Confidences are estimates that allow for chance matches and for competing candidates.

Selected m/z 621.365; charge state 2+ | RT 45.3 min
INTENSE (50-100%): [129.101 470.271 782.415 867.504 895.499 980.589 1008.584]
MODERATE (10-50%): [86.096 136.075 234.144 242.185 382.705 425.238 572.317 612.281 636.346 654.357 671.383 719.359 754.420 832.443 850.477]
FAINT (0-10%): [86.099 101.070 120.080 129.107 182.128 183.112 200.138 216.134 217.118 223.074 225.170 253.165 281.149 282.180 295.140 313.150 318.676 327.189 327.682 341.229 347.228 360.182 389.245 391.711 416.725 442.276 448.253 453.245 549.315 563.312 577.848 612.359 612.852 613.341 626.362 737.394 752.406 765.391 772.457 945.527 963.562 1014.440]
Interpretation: RLAEPSQLLKS (prob. 99%)
Chemical formula: C54H96N16O17
Calculated mass: 1240.7139 Da
Matched intensity: 66%
Bond coverage: 6 of 10
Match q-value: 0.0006
Species: Homo sapiens
Measured neutral mass: 1240.715 Da
Fragment assignments:
mz,ion
234.14,y2+
347.23,y3+
772.46,y7+
341.23,b3+
470.27,b4+
654.36,b6+
327.68,b6++
782.42,b7+
391.71,b7++
895.50,b8+
448.25,b8++
1008.58,b9+
216.13,y2-H2O+
217.12,y2-NH3+
253.17,b2-NH3+
453.25,b4-NH3+
549.32,b5-H2O+
636.35,b6-H2O+
318.68,b6-H2O++
765.39,b7-NH3+
382.71,b7-H2O++
442.28,a4+
626.36,a6+
754.42,a7+
867.50,a8+
980.59,a9+
612.36,prec-H2O++
612.85,prec-NH3++
242.19,int LK
295.14,int PSQ-H2O
313.15,int PSQ
86.10,imm. L/I
101.07,imm. Q

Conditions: The specimen is from Homo sapiens. Recorded for this sample: run type: fraction series; strain: SK-N-MC expressing HLA-A*02:01; material: cells; health: Ewing sarcoma; treatment: interferon gamma; dose: 100 IU/mL; time: 24 h; extract: HLA class I peptides (bb7.2 immunoprecipitation); fraction: 8. The samples were not digested with a protease. The instrument was Orbitrap Fusion, and the fragmentation method was HCD.